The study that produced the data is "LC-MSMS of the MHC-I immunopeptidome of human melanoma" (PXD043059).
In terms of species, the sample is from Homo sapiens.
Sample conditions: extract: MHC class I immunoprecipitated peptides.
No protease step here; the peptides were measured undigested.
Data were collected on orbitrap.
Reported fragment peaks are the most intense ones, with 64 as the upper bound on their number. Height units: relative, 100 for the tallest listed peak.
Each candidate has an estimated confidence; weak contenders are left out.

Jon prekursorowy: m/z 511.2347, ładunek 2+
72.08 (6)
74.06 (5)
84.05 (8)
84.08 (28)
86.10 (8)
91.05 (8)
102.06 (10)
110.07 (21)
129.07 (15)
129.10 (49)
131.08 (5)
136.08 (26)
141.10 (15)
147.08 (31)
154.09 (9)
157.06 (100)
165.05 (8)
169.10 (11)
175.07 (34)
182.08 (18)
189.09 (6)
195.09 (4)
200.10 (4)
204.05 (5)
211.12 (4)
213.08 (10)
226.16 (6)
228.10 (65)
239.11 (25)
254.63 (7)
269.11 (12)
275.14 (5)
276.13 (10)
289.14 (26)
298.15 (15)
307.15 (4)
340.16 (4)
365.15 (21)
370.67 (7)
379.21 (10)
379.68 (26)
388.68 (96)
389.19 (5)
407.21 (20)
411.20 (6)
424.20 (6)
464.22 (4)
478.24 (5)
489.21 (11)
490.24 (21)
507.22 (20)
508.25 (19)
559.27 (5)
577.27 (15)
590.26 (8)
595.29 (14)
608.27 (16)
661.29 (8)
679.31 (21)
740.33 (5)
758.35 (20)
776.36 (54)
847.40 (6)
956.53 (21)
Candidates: {"SSAPATHTSY": 0.99}
Modified residues: none
Chemical formula: C43H64N12O17
Theoretical neutral mass: 1020.4512 Da
Share of listed intensity explained: 66%
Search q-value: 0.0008
Protein match: LIM domain-binding protein 3 (LDB3, O75112)
Organism: Homo sapiens
Annotation:
- 74.06: imm T
- 110.07: imm H
- 136.08: imm Y
- 141.10: internal-AP-CO
- 147.08: a(2)
- 157.06: b(2)-H2O
- 169.10: internal-AP
- 175.07: b(2)
- 182.08: y(1)
- 189.09: internal-TS
- 211.12: internal-TH-CO
- 228.10: b(3)-H2O
- 239.11: internal-TH
- 269.11: y(2)
- 340.16: y(6)(2+)
- 379.68: y(7)-H2O(2+)
- 388.68: y(7)(2+)
- 407.21: internal-PATH
- 411.20: internal-ATHT
- 424.20: y(8)(2+)
- 489.21: y(4)-H2O
- 507.22: y(4)
- 508.25: internal-PATHT
- 590.26: y(5)-H2O
- 595.29: internal-PATHTS
- 608.27: y(5)
- 661.29: y(6)-H2O
- 679.31: y(6)
- 758.35: y(7)-H2O
- 776.36: y(7)
- 847.40: y(8)